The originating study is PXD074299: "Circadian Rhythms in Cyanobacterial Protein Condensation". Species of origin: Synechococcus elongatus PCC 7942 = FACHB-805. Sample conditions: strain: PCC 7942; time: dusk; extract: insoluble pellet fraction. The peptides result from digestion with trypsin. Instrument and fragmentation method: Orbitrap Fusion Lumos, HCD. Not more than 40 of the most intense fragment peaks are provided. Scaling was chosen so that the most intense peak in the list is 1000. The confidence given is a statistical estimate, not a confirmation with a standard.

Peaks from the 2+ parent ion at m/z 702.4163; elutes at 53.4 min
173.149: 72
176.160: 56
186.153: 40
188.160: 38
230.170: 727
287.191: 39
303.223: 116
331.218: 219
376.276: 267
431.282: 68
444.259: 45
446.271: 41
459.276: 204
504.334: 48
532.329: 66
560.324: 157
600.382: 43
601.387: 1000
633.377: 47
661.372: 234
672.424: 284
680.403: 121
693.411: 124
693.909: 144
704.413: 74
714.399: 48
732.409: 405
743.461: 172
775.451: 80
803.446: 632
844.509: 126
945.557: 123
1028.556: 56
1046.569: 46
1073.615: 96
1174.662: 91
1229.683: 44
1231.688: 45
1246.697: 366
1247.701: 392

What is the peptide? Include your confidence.
[+229.1629]-TQTTAAPQK[+229.1629]
Match probability: 0.99
Other candidates: none

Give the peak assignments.
y1 (376.276) | y2 (504.334) | y3 (601.387) | y4 (672.424) | y5 (743.461) | y6 (844.509) | y7 (945.557) | y8 (1073.615) | b1 (331.218) | b2 (459.276) | b3 (560.324) | b4 (661.372) | b5 (732.409) | b6 (803.446) | b8 (1028.556) | b5-H2O (714.399) | a1 (303.223) | a2 (431.282) | a3 (532.329) | a4 (633.377) | a5 (704.413) | a6 (775.451) | precursor-H2O^2+ (693.411) | precursor-NH3^2+ (693.909) | cleaved tag (230.170)

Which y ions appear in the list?
y1, y2, y3, y4, y5, y6, y7 and y8.

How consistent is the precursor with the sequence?
Error in ppm: -0.4 (calculated m/z 702.4166).

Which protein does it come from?
HesB/YadR/YfhF (Synpcc7942_0909, Q31PT0), residues 2 to 10.